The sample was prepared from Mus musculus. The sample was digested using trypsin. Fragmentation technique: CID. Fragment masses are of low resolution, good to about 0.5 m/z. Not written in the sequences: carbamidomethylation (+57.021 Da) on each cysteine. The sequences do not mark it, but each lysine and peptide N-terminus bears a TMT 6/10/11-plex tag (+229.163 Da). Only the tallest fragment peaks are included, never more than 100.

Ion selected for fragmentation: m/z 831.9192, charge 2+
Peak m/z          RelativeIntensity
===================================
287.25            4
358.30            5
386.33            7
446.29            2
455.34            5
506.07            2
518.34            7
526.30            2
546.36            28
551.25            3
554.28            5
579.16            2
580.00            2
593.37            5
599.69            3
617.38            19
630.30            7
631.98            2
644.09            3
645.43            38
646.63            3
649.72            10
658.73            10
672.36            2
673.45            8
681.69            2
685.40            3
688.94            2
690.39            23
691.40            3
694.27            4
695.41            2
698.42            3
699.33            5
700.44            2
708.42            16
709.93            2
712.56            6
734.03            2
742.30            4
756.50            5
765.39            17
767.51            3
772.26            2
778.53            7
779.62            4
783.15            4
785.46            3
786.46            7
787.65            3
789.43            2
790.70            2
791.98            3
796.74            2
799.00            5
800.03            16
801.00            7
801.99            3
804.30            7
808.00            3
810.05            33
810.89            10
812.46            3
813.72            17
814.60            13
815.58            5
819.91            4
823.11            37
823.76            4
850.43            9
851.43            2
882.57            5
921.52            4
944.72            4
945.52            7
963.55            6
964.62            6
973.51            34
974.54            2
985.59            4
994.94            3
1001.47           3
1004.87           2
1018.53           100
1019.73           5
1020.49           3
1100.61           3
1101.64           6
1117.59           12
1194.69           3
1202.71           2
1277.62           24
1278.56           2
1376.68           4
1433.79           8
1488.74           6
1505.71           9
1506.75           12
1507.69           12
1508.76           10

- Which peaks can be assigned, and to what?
  y5+ = 593.37 | y6+ +P = 690.39 | y7+ +C = 850.43 | y8+ +A = 921.52 | y9+ +P = 1018.53 | y10+ +V = 1117.59 | y11+ +C = 1277.62 | y12+ +V = 1376.68 | b1+ +G = 287.25 | b2+ +V = 386.33 | b3+ +C = 546.36 | b4+ +V = 645.43 | b7+ +PAC = 973.51 | b12+ = 1488.74 | y6-H2O+ = 672.36 | y6-NH3+ = 673.45 | y9-NH3+ = 1001.47 | y10-NH3+ = 1100.61 | a2+ = 358.30 | a3+ = 518.34 | a4+ = 617.38 | a6+ = 785.46 | a7+ = 945.52 | prec-H2O++ = 823.11 | b4+ iso1 = 646.63 | y6+ iso1 = 691.40 | y7+ iso1 = 851.43 | b7+ iso1 = 974.54 | y11+ iso1 = 1278.56

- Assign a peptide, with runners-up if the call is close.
  GVCVPACPPGTYR - very high, 99%

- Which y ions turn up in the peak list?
  y5, y6, y7, y8, y9, y10, y11 and y12.